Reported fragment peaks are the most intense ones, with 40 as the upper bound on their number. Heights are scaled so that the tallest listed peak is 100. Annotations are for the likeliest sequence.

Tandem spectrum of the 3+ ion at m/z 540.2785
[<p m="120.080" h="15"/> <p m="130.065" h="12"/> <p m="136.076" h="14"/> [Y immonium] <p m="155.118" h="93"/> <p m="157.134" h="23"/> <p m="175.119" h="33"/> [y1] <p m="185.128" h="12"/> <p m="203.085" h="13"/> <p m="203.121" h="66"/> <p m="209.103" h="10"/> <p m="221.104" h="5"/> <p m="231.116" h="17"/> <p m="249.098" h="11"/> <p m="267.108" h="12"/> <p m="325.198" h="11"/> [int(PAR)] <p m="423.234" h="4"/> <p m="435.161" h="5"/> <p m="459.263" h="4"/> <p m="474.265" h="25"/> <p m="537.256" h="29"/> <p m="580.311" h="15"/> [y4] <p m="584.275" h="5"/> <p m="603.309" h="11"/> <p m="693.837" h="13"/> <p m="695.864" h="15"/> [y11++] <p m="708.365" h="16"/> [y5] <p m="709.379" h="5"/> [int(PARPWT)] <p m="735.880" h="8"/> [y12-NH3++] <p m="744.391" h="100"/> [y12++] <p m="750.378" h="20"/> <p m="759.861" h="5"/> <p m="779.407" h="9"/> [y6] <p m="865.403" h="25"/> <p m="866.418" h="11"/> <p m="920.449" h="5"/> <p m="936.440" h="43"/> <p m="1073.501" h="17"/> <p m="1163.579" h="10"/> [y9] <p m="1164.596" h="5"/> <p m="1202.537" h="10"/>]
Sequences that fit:
1. MPARPWTAQEYLR: firm
Chemical formula: C73H111N21O19S
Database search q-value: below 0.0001
Protein match: RNAi-Induced Longevity (ril-1, O17694)
Residues: 40-52
Protein's organism: Caenorhabditis elegans
Measured neutral mass: 1617.814 Da
Order not shown by the fragments: A3-R4, P5-T7, E10-L12
Likely interfering peptide: VMAIEHADFEGIER (3+), giving b2 231.116, y4 474.265, y5 603.309, y6 750.378, y7 865.403, y8 936.440, y9 1073.501, y10 1202.537

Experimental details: Taxon: Caenorhabditis elegans. The proteins underwent trypsin digestion. Run on Q Exactive HF, fragmented with HCD.